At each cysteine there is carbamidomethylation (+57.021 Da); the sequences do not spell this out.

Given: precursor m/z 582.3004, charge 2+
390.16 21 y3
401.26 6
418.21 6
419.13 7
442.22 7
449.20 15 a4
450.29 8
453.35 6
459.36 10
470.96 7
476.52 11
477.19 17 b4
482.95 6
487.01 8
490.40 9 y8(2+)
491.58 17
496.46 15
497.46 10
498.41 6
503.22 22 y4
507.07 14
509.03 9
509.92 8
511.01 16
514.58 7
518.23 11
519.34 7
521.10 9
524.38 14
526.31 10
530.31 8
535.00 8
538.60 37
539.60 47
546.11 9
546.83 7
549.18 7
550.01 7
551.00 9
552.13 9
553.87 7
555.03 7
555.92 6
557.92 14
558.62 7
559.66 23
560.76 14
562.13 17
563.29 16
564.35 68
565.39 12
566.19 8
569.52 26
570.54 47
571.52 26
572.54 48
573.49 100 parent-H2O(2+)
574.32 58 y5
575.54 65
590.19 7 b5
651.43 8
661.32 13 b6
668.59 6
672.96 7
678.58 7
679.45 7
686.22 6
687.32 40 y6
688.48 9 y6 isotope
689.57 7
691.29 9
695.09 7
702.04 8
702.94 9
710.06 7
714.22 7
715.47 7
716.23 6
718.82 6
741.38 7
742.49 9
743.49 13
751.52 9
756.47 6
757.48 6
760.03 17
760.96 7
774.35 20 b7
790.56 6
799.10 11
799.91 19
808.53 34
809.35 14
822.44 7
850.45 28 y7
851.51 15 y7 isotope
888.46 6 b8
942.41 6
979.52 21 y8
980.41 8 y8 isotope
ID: SPEYLALNEK
Estimated probability: 99%
Chemical formula: C52H82N12O18
Calculated mass: 1162.5870 Da
Intensity explained: 28%
Backbone bonds with an ion: 7 of 9
Protein: DJ-1/PfpI domain-containing protein (KP509_21G042600, A0A8T2SB93)
Location: 284-293
Organism: Ceratopteris richardii
Measured neutral mass: 1162.586 Da

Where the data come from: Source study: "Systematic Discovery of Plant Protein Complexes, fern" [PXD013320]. In terms of species, the sample is from Ceratopteris richardii. Sample conditions: run type: fraction series; material: frond extract; extract: native extract, size exclusion chromatography. Digested with trypsin. Measured on Orbitrap Fusion. MS2 resolution: low (0.5 m/z tolerance).